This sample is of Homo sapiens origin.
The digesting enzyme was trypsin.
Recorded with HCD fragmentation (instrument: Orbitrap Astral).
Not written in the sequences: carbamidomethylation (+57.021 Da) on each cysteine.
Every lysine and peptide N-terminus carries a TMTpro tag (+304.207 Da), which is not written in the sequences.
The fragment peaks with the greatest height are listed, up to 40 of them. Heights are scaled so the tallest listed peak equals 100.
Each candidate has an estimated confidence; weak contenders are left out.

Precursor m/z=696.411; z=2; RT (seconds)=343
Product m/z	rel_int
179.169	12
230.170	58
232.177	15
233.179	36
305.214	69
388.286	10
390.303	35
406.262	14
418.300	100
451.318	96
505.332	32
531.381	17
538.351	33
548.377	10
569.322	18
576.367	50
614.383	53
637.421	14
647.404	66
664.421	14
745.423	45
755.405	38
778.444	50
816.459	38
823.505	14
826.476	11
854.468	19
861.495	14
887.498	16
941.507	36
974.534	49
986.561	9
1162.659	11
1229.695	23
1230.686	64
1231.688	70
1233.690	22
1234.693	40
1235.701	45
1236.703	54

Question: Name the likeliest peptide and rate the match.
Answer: ISAAMYK, probability 99%

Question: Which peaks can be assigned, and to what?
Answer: 418.300 is b1, 451.318 is y1, 305.214 is whole tag, 647.404 is b4, 614.383 is y2, 778.444 is b5, 576.367 is b3, 974.534 is y6, 745.423 is y3, 816.459 is y4, 941.507 is b6, 390.303 is a1, 505.332 is b2, 887.498 is y5, 548.377 is a3